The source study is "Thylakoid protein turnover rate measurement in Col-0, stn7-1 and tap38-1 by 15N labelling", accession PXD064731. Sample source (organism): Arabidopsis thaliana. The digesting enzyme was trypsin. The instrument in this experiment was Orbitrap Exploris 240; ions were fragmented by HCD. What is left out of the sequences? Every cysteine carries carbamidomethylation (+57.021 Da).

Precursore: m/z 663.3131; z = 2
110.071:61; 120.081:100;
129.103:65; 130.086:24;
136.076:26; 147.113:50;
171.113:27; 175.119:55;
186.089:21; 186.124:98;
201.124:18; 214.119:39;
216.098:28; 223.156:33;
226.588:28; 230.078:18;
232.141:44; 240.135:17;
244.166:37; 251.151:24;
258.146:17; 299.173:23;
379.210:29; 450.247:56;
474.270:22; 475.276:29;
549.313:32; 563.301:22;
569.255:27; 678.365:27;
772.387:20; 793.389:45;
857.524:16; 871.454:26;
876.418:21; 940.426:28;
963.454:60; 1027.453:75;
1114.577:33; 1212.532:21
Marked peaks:
imm F 120.081
y9 1027.453
y9-CH4SO 963.454
y4 450.247
y1 175.119
y7 793.389
y2 232.141
y5 549.313
y3 379.210
int(QS) 216.098
y8 940.426
y10-H2O^2 569.255
b2 171.113
y6 678.365
b3 299.173
y11 1212.532
y8-CH4SO 876.418
int(GQ) 186.089
Best hit: IGQSM(+15.99)DEVAFGR
Probability: 0.99
Mods: oxidation on M5; Elemental formula: C55H88N16O20S; Theoretical neutral mass: 1324.6082 Da; Share of listed intensity explained: 50%; Backbone bonds with an ion: 11 of 11; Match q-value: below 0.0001; Precursor neutral mass: 1324.612 Da; Order not shown by the fragments: none